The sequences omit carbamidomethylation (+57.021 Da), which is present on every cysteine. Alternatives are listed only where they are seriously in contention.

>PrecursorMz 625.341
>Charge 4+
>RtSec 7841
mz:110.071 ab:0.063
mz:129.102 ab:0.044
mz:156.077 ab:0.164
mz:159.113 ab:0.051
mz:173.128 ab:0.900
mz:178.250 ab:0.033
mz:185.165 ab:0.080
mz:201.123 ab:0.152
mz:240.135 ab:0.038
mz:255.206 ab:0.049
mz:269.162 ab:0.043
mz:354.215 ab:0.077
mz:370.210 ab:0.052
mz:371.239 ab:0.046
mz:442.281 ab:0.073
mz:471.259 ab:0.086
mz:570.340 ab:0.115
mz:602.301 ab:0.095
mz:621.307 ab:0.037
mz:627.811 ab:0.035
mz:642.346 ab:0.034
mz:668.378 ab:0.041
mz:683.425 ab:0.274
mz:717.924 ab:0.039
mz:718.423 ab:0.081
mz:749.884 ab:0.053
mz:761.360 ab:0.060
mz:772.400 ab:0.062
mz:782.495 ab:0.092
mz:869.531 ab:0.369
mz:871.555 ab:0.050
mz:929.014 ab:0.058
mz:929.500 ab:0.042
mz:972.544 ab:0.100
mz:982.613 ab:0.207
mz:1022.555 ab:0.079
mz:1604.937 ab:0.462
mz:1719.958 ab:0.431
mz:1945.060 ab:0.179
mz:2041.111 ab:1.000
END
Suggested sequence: no reliable match
Observed mass: 2497.335 Da

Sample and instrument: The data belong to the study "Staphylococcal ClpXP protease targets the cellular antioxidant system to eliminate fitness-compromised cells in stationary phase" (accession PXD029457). The sample under study is from Staphylococcus aureus. The peptides result from digestion with trypsin. Recorded on Orbitrap Fusion Lumos.